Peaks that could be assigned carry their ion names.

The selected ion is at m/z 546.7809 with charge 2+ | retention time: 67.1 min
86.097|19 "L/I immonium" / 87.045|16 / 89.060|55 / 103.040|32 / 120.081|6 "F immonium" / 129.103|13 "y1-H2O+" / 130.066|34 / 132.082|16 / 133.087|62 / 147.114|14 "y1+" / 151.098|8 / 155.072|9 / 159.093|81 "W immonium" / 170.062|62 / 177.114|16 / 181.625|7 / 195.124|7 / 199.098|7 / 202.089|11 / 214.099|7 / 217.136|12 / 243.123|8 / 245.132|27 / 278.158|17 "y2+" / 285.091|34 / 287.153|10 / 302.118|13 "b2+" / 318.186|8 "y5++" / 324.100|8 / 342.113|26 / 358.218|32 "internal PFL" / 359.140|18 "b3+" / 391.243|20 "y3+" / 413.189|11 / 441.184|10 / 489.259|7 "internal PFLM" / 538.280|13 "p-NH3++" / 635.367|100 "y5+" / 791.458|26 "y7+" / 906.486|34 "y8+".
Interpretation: WDGVPFLMK - almost certain, 99%
Calculated mass: 1091.5474 Da | Share of listed intensity explained: 46% | Cleavages seen: 7 of 8 | Order not fixed by the main ion series: P5-F6

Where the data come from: Sample source (organism): Arabidopsis thaliana. Sample conditions: material: seedlings; time: 1 week old; genotype: gyf-1 complemented with pGYF1-GYF1-GFP; treatment: GFP-Trap pull-down; extract: GFP-Trap immunoprecipitate, on-bead digest. Digestion enzyme: trypsin. Instrument: Orbitrap Eclipse; fragmentation: HCD.